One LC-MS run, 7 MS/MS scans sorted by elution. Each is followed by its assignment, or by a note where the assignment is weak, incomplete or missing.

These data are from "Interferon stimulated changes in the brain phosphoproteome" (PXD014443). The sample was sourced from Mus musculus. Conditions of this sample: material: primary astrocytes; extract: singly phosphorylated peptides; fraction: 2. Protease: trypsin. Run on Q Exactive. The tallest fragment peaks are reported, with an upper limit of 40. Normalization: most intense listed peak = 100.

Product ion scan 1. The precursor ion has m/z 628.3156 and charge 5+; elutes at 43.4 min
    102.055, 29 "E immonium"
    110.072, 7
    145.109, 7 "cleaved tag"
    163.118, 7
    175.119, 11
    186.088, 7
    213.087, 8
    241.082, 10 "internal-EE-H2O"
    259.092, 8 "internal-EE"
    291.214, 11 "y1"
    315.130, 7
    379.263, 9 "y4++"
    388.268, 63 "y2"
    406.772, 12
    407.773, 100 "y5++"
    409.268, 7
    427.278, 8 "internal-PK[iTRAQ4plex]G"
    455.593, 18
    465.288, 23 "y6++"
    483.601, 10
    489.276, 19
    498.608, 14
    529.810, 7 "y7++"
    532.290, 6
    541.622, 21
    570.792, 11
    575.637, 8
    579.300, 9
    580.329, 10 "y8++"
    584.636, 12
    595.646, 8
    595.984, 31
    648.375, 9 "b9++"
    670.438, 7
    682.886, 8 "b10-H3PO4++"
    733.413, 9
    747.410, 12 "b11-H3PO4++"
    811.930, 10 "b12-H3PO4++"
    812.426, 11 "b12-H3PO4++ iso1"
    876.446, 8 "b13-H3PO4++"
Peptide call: [iTRAQ4plex]-RRPPK[iTRAQ4plex]GEEGS[Phospho]EEEETEN[Deamidated]GPK[iTRAQ4plex]PK[iTRAQ4plex]
Probability correct: 0.90
Backbone bonds with an ion: 8 of 21 | Species: Mus musculus | Order not shown by the fragments: R1-G9, S10-E14, P19-K20

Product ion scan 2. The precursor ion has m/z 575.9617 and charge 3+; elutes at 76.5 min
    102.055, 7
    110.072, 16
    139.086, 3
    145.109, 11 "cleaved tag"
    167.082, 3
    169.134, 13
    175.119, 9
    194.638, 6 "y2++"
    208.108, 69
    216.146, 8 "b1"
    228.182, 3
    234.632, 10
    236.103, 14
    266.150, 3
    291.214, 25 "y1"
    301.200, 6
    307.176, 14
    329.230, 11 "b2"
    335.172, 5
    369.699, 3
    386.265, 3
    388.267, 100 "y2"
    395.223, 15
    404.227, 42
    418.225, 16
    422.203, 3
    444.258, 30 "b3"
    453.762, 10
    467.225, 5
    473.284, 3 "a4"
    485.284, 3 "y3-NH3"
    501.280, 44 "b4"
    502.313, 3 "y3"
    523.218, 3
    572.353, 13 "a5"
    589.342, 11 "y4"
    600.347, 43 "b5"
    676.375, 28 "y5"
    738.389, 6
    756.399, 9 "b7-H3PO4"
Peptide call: [iTRAQ4plex]-ALN[Deamidated]GVS[Phospho]SPVSSNPK[iTRAQ4plex]
Probability correct: 0.80

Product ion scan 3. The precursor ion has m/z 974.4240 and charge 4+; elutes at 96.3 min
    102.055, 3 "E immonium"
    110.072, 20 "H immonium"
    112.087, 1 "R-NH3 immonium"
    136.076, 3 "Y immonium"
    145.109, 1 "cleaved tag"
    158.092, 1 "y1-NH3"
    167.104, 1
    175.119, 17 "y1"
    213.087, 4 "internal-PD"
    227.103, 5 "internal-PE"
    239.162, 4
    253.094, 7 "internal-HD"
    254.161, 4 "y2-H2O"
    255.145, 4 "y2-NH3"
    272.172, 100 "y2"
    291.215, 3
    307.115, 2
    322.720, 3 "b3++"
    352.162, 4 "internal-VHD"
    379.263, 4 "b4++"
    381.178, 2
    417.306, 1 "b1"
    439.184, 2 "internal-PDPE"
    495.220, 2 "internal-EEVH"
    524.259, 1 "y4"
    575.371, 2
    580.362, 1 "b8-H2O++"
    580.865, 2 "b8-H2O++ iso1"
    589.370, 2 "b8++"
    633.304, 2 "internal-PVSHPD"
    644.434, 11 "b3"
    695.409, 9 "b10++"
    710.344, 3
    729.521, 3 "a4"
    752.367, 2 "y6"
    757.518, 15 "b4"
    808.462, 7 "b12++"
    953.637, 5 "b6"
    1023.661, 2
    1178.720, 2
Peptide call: [iTRAQ4plex]-K[iTRAQ4plex]VQIPVSHPDPEPVS[Phospho]DNEDDS[Phospho]YDEEVHDPR via the M+2 peak
Probability correct: 0.25
Not ruled out: [iTRAQ4plex]-K[iTRAQ4plex]VQIPVSHPDPEPVS[Phospho]DNEDDSY[Phospho]DEEVHDPR via the M+2 peak (0.25); [iTRAQ4plex]-K[iTRAQ4plex]VQIPVSHPDPEPVSDNEDDS[Phospho]Y[Phospho]DEEVHDPR via the M+2 peak (0.25); [iTRAQ4plex]-K[iTRAQ4plex]VQIPVSHPDPEPVS[Phospho]DN[Deamidated]EDDS[Phospho]YDEEVHDPR via the M+1 peak (0.15)
Species: Mus musculus

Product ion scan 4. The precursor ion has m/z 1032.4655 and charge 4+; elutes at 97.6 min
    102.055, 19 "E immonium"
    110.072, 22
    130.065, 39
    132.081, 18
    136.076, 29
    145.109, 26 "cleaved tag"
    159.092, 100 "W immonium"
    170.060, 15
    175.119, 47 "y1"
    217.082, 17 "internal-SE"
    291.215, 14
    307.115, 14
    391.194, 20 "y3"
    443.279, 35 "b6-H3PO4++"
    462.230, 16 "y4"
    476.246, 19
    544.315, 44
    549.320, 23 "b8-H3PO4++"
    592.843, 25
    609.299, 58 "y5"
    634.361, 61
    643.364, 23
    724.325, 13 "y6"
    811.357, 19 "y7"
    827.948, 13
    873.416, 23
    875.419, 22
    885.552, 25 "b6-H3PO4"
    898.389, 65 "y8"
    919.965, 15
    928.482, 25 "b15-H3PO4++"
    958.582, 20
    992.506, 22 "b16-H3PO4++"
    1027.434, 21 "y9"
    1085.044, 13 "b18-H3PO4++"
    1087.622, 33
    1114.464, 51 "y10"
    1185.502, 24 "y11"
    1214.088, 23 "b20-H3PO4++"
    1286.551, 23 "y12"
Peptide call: [iTRAQ4plex]-RTAAK[iTRAQ4plex]S[Phospho]PDLSNQNSDQANEEWETASESSDFASER via the M+1 peak
Probability correct: 0.90
Not ruled out: [iTRAQ4plex]-RT[Phospho]AAK[iTRAQ4plex]SPDLSNQNSDQANEEWETASESSDFASER via the M+1 peak (0.05)
The peaks do not settle the modification site.
Backbone bonds with an ion: 11 of 33 | Species: Mus musculus | Order not shown by the fragments: R1-E22, S32-E33

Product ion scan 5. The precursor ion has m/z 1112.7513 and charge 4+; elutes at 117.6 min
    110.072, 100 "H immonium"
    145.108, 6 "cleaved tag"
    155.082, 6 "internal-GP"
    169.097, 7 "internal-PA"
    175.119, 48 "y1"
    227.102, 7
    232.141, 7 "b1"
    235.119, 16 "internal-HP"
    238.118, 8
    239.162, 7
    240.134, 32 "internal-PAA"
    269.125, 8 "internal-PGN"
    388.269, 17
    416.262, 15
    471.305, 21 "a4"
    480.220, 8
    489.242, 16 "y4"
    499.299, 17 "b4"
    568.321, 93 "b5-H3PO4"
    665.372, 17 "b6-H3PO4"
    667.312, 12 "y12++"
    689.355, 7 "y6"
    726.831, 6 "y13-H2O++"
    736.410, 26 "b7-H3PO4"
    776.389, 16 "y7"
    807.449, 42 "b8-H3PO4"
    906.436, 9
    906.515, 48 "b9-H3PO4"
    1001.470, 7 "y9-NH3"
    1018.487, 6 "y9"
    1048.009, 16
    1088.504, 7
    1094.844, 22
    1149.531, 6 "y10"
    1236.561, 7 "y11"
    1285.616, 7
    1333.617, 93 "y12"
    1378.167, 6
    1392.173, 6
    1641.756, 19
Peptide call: [iTRAQ4plex]-SGPLS[Phospho]PAAVPGNQMPPRPPSGQSDS[Phospho]IM[Oxidation]HPSMNQSSIAQDR via the M+1 peak
Probability correct: 0.20
Not ruled out: [iTRAQ4plex]-SGPLS[Phospho]PAAVPGNQM[Oxidation]PPRPPS[Phospho]GQSDSIMHPSMNQSSIAQDR via the M+1 peak (0.20); [iTRAQ4plex]-SGPLS[Phospho]PAAVPGNQMPPRPPSGQS[Phospho]DSIM[Oxidation]HPSMNQSSIAQDR via the M+1 peak (0.20); [iTRAQ4plex]-SGPLS[Phospho]PAAVPGNQMPPRPPS[Phospho]GQSDSIM[Oxidation]HPSMNQSSIAQDR via the M+1 peak (0.20)
The peaks do not settle the modification site.
Species: Mus musculus

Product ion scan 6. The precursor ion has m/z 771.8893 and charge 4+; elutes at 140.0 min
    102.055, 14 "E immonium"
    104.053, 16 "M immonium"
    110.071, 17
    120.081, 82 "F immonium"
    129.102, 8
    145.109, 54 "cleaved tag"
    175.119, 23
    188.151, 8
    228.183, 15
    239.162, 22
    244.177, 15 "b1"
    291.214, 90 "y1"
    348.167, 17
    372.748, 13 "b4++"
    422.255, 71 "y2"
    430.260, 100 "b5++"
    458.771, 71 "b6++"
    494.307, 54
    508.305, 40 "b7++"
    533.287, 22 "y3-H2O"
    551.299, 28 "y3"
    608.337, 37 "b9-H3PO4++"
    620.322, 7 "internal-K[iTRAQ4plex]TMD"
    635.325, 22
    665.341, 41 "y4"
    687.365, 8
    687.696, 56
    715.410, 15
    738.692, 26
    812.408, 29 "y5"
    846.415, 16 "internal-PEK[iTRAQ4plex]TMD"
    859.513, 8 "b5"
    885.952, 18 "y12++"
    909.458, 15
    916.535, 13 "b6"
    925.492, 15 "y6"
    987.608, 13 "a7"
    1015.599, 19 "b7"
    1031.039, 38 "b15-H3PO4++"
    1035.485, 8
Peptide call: [iTRAQ4plex]-VVK[iTRAQ4plex]EDGVMS[Phospho]PEK[iTRAQ4plex]TMDIFNEMK[iTRAQ4plex] via the M+1 peak
Probability correct: 0.99
Backbone bonds with an ion: 12 of 20 | Species: Mus musculus | Order not shown by the fragments: V2-E4, M8-S9, P10-D15

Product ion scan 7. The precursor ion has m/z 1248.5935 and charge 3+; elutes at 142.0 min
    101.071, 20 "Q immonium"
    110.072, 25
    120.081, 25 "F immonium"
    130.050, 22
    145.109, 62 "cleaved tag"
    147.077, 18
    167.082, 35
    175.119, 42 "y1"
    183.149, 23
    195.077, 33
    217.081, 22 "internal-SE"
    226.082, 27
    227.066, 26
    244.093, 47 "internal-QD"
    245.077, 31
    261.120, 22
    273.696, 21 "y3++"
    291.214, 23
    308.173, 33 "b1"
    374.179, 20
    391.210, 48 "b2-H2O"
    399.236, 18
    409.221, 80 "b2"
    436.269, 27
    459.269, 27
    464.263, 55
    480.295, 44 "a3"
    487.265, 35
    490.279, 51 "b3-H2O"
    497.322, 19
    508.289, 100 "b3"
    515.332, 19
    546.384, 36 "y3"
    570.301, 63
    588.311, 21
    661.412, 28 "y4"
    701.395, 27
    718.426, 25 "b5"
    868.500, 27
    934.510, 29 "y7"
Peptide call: [iTRAQ4plex]-YTVPLPS[Phospho]PVQDSENLSGESGSFYEGTDDK[iTRAQ4plex]VR via the M+2 peak
Probability correct: 0.70
Not ruled out: [iTRAQ4plex]-YTVPLPS[Phospho]PVQDSEN[Deamidated]LSGESGSFYEGTDDK[iTRAQ4plex]VR via the M+1 peak (0.05)
Either deamidation, or the instrument picked a heavier isotope.